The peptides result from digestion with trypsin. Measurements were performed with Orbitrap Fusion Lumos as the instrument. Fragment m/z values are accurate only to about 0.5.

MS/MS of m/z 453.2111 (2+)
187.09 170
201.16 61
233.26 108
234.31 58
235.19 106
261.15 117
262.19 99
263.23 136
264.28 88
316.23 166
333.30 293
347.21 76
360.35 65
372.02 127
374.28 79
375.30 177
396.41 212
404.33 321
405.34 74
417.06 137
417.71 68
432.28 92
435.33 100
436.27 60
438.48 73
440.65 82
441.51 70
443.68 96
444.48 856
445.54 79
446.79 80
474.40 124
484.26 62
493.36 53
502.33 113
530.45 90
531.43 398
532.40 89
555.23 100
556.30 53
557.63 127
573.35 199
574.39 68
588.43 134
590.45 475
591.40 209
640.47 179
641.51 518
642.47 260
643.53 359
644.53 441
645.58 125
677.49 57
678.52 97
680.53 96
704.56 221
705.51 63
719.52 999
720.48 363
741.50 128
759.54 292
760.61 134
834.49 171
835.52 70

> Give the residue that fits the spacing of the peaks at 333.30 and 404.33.
The two peaks differ by 71.03; this matches alanine (A), residue mass 71.04.

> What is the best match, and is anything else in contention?
1) ADEWAWK (99%)

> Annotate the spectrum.
333.30 y2, 404.33 y3, 590.45 y4, 719.52 y5, 360.35 y5++, 834.49 y6, 417.71 y6++, 187.09 b2, 316.23 b3, 502.33 b4, 573.35 b5, 759.54 b6, 484.26 b4-H2O, 555.23 b5-H2O, 741.50 b6-H2O, 444.48 precursor-H2O++, 405.34 y3 isotope, 574.39 b5 isotope, 591.40 y4 isotope, 720.48 y5 isotope, 760.61 b6 isotope, 835.52 y6 isotope

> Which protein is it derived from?
Calcium/calmodulin-dependent protein kinase II association-domain domain-containing protein (SELMODRAFT_450471, D8RCF6), residues 119 to 125 (shared; other genes: 1).

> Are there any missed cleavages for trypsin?
There are none.